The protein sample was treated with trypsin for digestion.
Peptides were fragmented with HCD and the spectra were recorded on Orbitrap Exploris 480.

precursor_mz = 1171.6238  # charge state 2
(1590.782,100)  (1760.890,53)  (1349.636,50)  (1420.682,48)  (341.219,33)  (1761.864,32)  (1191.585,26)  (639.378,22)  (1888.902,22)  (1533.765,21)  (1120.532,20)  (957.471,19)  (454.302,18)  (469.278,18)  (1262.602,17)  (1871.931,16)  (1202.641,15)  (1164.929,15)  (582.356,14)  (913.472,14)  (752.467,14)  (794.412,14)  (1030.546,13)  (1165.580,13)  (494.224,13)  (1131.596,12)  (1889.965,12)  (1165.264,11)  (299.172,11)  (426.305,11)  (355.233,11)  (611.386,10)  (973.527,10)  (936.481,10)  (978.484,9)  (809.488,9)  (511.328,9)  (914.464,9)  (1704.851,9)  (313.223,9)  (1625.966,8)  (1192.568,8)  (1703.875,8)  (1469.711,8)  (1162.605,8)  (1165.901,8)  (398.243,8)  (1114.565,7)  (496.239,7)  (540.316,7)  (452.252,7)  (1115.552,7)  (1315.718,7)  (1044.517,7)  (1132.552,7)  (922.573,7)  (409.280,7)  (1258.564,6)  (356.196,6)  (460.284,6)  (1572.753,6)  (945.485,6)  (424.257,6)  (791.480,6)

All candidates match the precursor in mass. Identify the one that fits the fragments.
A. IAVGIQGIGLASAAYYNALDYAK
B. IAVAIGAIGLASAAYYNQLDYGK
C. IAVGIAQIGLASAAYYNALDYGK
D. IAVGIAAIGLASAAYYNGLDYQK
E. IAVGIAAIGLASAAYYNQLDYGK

Answer: A

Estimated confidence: very strong, 99%
Peak annotations: 299.17 is internal GIQ; 313.22 is a4; 341.22 is b4; 355.23 is internal IGLA; 356.20 is internal GIQG; 398.24 is internal VGIQ; 426.31 is a5; 454.30 is b5; 496.24 is y4; 582.36 is b6; 611.39 is a7; 639.38 is b7; 752.47 is b8; 791.48 is b9-H2O; 794.41 is y7; 809.49 is b9; 922.57 is b10; 957.47 is y8; 1120.53 is y9; 1162.61 is parent-H2O^2; 1191.59 is y10; 1262.60 is y11; 1349.64 is y12; 1420.68 is y13; 1533.77 is y14; 1572.75 is y15-H2O; 1590.78 is y15; 1703.88 is y16; 1760.89 is y17; 1871.93 is y18-NH3